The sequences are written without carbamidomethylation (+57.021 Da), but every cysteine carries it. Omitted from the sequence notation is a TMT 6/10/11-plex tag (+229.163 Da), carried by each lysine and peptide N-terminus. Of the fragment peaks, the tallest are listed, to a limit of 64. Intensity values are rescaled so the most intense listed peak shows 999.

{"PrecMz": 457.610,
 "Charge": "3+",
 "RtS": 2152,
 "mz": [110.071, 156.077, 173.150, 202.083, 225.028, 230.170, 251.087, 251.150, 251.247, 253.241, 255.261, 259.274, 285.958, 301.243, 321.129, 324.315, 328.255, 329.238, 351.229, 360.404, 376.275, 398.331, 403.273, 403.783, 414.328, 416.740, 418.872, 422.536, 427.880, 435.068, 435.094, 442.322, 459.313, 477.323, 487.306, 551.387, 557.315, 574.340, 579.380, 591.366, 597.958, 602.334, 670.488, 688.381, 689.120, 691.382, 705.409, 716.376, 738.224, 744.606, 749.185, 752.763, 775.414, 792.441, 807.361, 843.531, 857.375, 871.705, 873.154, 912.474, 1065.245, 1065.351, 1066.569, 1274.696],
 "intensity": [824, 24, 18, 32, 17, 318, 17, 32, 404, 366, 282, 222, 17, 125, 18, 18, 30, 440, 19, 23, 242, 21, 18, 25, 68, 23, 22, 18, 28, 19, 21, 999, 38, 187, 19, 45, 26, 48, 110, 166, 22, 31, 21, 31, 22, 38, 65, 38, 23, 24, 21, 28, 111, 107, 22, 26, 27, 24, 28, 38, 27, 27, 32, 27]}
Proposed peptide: VLHSNNTK
Match confidence: 99%
PTMs: only the fixed ones
Monoisotopic mass: 1369.8083 Da
Explained intensity: 64%
Bond coverage: 7 of 7
Protein match: Uncharacterized protein (MGAL_10B005399, A0A8B6FD06)
Precursor neutral mass: 1369.808 Da
Order not fixed by the main ion series: none
Explained peaks:
110.07 → H immonium
202.08 → int SN
230.17 → intact tag
251.15 → int LH
301.24 → a1
329.24 → b1
376.28 → y1
414.33 → a2
442.32 → b2
459.31 → y2-H2O
477.32 → y2
551.39 → a3
574.34 → y3-NH3
579.38 → b3
591.37 → y3
688.38 → y4-NH3
705.41 → y4
775.41 → y5-NH3
792.44 → y5
912.47 → y6-NH3

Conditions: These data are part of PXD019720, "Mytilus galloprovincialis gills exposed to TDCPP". This one is from Mytilus galloprovincialis. Recorded for this sample: run type: fraction series; material: gills; mixed conditions: control, solvent control (acetone) and TDCPP 10 µg/L at 7 and 28 days; extract: high pH reversed-phase peptide fraction; fraction: fraction 6. The proteins underwent trypsin digestion. The instrument was LTQ Orbitrap Elite.